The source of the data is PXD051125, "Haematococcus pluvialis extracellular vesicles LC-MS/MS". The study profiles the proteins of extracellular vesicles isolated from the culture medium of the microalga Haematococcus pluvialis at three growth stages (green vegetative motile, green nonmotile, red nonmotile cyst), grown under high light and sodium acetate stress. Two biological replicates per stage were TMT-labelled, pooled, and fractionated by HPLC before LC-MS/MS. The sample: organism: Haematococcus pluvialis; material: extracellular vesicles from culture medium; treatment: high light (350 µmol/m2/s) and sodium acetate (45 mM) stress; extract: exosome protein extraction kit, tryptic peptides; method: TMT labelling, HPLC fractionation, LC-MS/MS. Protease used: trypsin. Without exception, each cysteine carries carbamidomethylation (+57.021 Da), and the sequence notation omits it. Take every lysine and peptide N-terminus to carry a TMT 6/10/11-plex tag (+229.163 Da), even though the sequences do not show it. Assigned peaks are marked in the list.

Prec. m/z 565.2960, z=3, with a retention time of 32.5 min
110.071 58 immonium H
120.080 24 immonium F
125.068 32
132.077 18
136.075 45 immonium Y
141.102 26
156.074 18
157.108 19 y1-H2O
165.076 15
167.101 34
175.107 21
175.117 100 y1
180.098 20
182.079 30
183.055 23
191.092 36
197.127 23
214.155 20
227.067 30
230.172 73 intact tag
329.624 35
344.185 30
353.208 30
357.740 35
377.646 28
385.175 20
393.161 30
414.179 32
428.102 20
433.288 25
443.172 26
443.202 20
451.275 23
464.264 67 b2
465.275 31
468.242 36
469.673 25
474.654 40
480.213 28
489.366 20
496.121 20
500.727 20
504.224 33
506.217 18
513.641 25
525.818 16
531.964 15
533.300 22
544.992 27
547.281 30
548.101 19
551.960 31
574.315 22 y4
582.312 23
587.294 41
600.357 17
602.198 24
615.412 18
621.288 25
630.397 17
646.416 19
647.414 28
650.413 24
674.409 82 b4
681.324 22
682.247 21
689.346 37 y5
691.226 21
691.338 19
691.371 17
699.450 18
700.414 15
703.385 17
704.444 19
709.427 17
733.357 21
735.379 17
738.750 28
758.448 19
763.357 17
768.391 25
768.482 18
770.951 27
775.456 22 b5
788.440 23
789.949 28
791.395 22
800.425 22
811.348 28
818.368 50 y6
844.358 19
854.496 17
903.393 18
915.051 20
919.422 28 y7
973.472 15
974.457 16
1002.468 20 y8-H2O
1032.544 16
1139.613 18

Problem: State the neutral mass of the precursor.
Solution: 1692.866 Da, found by subtracting 1.00728 from the m/z and multiplying the difference by 3.

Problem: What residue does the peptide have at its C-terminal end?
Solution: That is arginine (R).

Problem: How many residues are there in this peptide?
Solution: Residue count: 12.

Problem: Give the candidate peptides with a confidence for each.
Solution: SFPLTTEDYVHR (99%)

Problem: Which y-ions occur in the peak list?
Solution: y1, y4, y5, y6 and y7.

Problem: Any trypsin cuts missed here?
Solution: No site was missed.

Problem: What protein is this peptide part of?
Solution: RNA helicase (HaLaN_02635, A0A699YXN6, Haematococcus lacustris), residues 353 to 364 (shared; other genes: 1).

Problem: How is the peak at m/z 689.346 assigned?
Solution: That's y5 at m/z 689.346, in other words the last 5 residues (DYVHR), charge 1+.